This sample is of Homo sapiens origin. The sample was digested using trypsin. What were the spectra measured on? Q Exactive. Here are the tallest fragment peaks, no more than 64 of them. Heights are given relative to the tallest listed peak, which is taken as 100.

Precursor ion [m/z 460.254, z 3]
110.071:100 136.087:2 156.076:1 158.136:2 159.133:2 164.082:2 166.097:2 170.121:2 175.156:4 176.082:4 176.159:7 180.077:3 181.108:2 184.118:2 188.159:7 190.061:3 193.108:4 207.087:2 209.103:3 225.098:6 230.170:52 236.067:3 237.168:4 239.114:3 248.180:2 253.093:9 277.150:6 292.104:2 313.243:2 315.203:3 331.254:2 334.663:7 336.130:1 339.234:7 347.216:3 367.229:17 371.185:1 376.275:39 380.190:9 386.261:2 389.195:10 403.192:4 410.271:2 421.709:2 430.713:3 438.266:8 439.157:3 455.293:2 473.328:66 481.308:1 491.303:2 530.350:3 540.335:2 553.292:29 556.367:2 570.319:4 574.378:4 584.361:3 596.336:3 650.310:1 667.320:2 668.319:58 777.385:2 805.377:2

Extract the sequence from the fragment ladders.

Precursor at m/z 460.254 and 3+, hence neutral mass 1377.740 Da.

We read the y series from the C-terminus, starting from water plus a proton (19.018):
y1 376.275: +357.257 = K(+229.16)
y2 473.328: +97.053 = P
y3 574.378: +101.050 = T
From the last y ion to the whole peptide (MH+): 804.37 = an open gap

Beginning at a proton (1.007), read the b ions from the N-terminus:
b1 367.229: +366.222 = H with the terminal +229.16
b2 438.266: +71.037 = A
b3 553.292: +115.026 = D
b4 668.319: +115.027 = D
b5 805.377: +137.058 = H
Beyond the last b ion, up to the whole peptide (MH+, less water): 555.36 = an open gap

Sequence matched: [+229.1629]-HADDHTPK[+229.1629] (theoretical mass 1377.741 Da).

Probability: 99%
Assigned peaks: 376.275 (y1); 473.328 (y2); 237.168 (y2^2); 574.378 (y3); 367.229 (b1); 184.118 (b1^2); 438.266 (b2); 553.292 (b3); 277.150 (b3^2); 668.319 (b4); 334.663 (b4^2); 805.377 (b5); 403.192 (b5^2); 556.367 (y3-H2O); 347.216 (y4-H2O^2); 650.310 (b4-H2O); 339.234 (a1); 410.271 (a2); 777.385 (a5); 225.098 (DH-CO internal); 239.114 (HT internal); 253.093 (DH internal); 439.157 (ADDH internal); 110.071 (imm H); 230.170 (whole tag)